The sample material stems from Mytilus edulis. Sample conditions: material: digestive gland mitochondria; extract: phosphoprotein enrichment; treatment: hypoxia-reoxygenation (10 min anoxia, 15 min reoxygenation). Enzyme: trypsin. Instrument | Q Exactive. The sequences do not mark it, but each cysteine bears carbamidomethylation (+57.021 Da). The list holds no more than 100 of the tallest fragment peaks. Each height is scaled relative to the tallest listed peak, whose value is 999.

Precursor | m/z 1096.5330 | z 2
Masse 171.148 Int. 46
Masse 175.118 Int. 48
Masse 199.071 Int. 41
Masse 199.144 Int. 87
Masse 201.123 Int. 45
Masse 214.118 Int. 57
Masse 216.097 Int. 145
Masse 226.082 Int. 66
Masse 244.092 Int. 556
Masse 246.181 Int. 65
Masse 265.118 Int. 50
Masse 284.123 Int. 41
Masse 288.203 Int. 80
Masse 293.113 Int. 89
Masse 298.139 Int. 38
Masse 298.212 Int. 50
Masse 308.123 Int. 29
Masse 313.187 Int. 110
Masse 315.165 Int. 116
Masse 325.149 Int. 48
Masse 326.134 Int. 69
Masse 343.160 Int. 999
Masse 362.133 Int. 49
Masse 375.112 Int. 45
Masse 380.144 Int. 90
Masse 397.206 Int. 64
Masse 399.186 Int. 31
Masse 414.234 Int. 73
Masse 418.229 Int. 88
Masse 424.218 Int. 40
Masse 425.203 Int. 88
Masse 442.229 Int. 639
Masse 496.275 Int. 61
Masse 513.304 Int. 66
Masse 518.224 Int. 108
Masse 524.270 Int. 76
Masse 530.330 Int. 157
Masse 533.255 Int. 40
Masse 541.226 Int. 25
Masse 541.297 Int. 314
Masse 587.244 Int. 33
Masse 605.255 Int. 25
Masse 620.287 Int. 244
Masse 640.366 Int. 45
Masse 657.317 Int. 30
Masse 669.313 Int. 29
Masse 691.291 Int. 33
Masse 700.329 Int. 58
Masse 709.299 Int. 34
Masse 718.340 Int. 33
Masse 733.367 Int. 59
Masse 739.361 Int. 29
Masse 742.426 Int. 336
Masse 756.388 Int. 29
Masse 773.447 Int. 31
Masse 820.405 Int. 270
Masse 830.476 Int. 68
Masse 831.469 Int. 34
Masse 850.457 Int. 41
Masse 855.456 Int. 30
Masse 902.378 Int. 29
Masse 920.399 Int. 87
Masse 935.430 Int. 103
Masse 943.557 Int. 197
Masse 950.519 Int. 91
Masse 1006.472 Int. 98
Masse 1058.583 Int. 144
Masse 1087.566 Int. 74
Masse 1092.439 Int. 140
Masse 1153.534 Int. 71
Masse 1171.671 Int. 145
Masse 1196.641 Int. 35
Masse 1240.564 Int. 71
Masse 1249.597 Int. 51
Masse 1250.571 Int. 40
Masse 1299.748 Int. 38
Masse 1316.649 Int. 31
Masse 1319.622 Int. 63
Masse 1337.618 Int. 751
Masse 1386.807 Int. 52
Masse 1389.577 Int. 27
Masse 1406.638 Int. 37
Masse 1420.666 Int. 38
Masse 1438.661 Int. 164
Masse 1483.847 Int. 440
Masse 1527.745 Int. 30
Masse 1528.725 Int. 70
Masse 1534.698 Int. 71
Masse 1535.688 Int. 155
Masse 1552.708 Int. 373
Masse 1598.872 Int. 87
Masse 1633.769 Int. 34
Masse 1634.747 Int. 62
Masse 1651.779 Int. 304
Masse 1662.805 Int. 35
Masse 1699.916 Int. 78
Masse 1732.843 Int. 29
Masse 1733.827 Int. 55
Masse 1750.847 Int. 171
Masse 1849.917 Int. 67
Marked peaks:
* 246.181 = y2 +VK
* 418.229 = y4 +GD
* 533.255 = y5 +D
* 620.287 = y6 +S
* 733.367 = y7 +I
* 820.405 = y8 +S
* 935.430 = y9 +D
* 1006.472 = y10 +A
* 1153.534 = y11 +F
* 1240.564 = y12 +S
* 1337.618 = y13 +P
* 669.313 = y13++
* 1438.661 = y14 +T
* 1552.708 = y15 +N
* 1651.779 = y16 +V
* 1750.847 = y17 +V
* 1849.917 = y18 +V
* 244.092 = b2 +NE
* 343.160 = b3 +V
* 442.229 = b4 +V
* 541.297 = b5 +V
* 640.366 = b6 +V
* 855.456 = b8 +NT
* 1420.666 = y14-H2O
* 1534.698 = y15-H2O
* 1535.688 = y15-NH3
* 1633.769 = y16-H2O
* 1634.747 = y16-NH3
* 1732.843 = y17-H2O
* 1733.827 = y17-NH3
* 226.082 = b2-H2O
* 325.149 = b3-H2O
* 326.134 = b3-NH3
* 424.218 = b4-H2O
* 425.203 = b4-NH3
* 524.270 = b5-NH3
* 216.097 = a2
* 315.165 = a3
* 414.234 = a4
* 513.304 = a5
* 171.148 = internal-VV-CO
* 199.144 = internal-VV
* 201.123 = internal-SI
* 214.118 = internal-VN
* 298.212 = internal-VVV
* 313.187 = internal-VVN
* 375.112 = internal-SDGD
* 518.224 = internal-PSFAD
* 605.255 = internal-PSFADS
Match: NEVVVVNTPSFADSISDGDVK (0.99)
Modifications: none | Formula: C94H150N24O36 | Calculated monoisotopic mass: 2191.0645 Da | Matched intensity: 67% | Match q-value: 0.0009 | Taxon: Mytilus edulis | Precursor neutral mass: 2191.051 Da | Order not shown by the fragments: N1-E2, G18-D19, V20-K21